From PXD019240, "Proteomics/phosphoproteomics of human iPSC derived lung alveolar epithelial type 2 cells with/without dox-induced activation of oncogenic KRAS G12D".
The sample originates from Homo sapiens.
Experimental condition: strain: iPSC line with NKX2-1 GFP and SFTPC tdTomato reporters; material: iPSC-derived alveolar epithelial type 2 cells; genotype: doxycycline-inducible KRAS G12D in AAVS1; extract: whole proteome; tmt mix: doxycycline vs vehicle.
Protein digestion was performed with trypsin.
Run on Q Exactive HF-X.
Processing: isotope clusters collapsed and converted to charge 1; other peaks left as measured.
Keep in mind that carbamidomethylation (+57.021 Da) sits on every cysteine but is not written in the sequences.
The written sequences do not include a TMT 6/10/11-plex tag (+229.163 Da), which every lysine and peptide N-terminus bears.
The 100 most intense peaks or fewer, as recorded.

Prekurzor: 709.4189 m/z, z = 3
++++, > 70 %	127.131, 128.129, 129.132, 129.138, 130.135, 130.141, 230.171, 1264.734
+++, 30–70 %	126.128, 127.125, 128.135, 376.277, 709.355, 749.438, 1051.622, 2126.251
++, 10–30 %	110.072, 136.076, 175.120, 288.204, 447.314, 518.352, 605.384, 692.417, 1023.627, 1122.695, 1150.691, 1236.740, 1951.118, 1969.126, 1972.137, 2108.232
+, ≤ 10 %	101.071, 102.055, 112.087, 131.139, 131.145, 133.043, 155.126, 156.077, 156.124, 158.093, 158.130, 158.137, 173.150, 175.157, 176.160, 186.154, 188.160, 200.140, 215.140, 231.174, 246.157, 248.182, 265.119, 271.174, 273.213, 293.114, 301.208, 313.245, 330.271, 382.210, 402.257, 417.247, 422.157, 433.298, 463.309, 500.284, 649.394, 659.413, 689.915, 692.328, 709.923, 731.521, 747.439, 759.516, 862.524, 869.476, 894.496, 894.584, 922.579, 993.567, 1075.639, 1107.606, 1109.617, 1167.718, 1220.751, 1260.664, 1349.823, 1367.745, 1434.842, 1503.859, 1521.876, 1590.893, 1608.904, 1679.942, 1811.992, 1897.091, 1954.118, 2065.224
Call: ATKYEVNIGSSAAK
ID confidence: secure, 99%
Also possible: none in contention
Mods: only the fixed ones; Chemical formula: C86[13C]12H163N20[15N]3O28; Explained intensity: 79%; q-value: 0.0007; Taxon: Homo sapiens; Residues the ladder does not order: none
Matched peaks:
ion	m/z
tag reporter	129.132
tag reporter	130.135
intact tag	230.171
tag reporter	128.129
b7	1264.734
tag reporter	127.131
tag reporter	129.138
tag reporter	130.141
tag reporter	127.125
tag reporter	126.128
tag reporter	128.135
b5	1051.622
p	2126.251
y6	749.438
y1	376.277
y2	447.314
b6	1150.691
a5	1023.627
a7	1236.740
y3	518.352
imm(Y)	136.076
y4	605.384
a6	1122.695
y5	692.417
int(YE)	293.114
b9	1434.842
b1	301.208
a4	894.584
b4	922.579
b3	759.516
y7	862.524
intact tag 13C	231.174
tag reporter	131.139
b10	1521.876
a1	273.213
b11	1608.904
y9	1075.639
int(YE-CO)	265.119
a3	731.521
imm(E)	102.055
b12	1679.942
b11-H2O	1590.893
b10-H2O	1503.859
tag reporter	131.145
b2	402.257
y11	1367.745